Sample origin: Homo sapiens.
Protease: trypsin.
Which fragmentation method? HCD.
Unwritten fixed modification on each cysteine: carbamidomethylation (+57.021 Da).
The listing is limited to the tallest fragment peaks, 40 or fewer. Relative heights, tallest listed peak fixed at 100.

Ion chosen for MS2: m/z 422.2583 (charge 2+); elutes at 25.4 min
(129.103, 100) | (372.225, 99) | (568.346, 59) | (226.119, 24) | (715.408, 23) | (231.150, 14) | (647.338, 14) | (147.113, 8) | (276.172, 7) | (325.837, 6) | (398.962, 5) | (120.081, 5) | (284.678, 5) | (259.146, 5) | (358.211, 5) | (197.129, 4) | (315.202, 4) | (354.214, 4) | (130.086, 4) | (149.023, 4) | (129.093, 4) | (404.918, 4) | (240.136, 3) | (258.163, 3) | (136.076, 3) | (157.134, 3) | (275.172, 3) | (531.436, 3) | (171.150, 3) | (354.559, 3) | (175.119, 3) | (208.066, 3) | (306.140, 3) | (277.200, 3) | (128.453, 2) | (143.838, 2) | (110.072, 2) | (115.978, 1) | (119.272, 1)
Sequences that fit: {"KFPVPQK": "99%"}
Mods: none
Explained intensity: 80%
Protein match: Fanconi anemia group M protein (FANCM, Q8IYD8)
Protein positions: 1774-1780
Precursor neutral mass: 842.502 Da
Residues whose order the peaks leave open: P3-V4
Assigned peaks: imm F = 120.081, y1-H2O = 129.103, y1-NH3 = 130.086, y1 = 147.113, internal-PV = 197.129, internal-PQ = 226.119, b2-H2O = 258.163, b2-NH3 = 259.146, y2 = 275.172, b2 = 276.172, y5²⁺ = 284.678, y3-H2O = 354.214, y6²⁺ = 358.211, y3 = 372.225, y5 = 568.346, y6 = 715.408